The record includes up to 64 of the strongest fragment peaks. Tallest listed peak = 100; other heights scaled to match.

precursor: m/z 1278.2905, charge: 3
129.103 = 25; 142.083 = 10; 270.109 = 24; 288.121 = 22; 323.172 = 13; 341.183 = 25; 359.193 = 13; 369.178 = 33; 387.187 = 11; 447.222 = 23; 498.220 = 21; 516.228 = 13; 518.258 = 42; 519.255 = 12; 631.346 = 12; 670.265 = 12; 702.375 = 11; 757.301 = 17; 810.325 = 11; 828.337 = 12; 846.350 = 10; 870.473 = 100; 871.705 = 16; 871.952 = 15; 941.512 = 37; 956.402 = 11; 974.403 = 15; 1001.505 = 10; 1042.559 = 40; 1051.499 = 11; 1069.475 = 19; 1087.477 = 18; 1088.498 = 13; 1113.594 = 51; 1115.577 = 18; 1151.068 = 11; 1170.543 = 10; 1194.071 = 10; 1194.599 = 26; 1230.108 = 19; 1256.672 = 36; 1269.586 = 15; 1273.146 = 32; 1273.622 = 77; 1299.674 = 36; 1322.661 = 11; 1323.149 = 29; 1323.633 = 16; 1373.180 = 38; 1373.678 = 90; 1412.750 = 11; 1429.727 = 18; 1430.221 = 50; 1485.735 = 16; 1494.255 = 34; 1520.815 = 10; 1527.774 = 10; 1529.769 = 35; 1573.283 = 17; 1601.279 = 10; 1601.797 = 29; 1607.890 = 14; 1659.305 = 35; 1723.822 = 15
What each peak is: no assignments
Candidate: not identified
Observed mass: 3831.850 Da

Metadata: The study's record names Nitratidesulfovibrio vulgaris str. Hildenborough and Methanococcus maripaludis S2. Sample conditions: treatment: monoculture; material: whole cells; medium: CCMA medium, anaerobic, 37 °C; time: stationary phase. Proteins were cut into peptides with trypsin. The measurements used Orbitrap Exploris 480 as the mass spectrometer and HCD for fragmentation.